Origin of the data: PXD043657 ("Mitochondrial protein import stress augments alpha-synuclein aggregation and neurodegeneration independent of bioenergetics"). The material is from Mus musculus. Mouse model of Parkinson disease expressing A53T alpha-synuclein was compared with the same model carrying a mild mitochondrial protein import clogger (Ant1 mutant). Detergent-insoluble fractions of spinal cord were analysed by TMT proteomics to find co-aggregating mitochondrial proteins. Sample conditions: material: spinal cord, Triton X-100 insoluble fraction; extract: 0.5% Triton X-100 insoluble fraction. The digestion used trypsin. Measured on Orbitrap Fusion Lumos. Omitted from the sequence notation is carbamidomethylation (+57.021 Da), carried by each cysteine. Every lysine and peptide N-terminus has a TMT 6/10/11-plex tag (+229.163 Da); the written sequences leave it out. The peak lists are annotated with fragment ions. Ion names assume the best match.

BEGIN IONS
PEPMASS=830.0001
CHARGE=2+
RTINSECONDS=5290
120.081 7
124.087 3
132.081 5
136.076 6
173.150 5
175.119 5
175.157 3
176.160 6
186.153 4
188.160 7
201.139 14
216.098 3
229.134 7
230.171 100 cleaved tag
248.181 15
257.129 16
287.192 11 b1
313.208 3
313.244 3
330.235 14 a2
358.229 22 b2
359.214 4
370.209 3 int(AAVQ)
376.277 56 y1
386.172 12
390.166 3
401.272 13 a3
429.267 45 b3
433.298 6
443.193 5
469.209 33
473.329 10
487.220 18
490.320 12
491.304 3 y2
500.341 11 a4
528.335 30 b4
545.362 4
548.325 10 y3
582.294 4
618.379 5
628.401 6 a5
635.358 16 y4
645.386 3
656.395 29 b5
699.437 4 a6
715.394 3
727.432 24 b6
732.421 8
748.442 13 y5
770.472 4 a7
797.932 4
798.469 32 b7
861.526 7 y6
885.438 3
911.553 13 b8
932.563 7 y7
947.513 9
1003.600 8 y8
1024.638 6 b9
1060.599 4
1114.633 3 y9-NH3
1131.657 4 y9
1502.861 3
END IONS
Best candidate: GAAVQAAILSGDK (very high, 99%)
Calculated mass: 1657.9769 Da | Error: +5.3 ppm | Bond coverage: 12 of 12 | Protein's organism: Mus musculus | Specificity: one end was not made by the enzyme